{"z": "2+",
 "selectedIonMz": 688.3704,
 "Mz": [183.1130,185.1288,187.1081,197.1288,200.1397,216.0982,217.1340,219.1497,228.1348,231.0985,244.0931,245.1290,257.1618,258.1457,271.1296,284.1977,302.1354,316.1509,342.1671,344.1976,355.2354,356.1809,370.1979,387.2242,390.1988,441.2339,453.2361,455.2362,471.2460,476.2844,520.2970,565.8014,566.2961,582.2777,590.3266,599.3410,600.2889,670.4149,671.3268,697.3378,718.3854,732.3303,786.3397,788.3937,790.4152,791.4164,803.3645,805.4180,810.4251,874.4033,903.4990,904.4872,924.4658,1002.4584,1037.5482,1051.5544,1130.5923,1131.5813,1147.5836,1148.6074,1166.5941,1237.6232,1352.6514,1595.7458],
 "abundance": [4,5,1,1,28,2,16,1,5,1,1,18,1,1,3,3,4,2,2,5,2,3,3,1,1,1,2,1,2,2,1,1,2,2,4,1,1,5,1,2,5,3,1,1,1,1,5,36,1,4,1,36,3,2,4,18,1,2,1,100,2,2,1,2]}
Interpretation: NIPFVSQNSTLR
Match confidence: confident, 99%
Formula: C60H98N18O19
Monoisotopic mass: 1374.7256 Da
Precursor mass error: +0.5 ppm
Specificity: one end was not made by the enzyme
Explained peaks:
187.1081,internal VS
200.1397,a2
216.0982,internal SQ
217.1340,internal PF-CO
228.1348,b2
245.1290,internal PF
344.1976,internal PFV
476.2844,y4
565.8014,y10-H2O++
566.2961,y10-NH3++
590.3266,y5
718.3854,y6
788.3937,y7-NH3
805.4180,y7
904.4872,y8
1051.5544,y9
1130.5923,y10-H2O
1131.5813,y10-NH3
1148.6074,y10

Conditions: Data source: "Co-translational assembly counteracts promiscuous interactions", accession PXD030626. Material from Saccharomyces cerevisiae was analysed. Experimental condition: material: affinity pull-down eluate. Digestion enzyme: trypsin. Spectra from Orbitrap Fusion Lumos. Processing: isotope clusters collapsed and converted to charge 1; other peaks left as measured.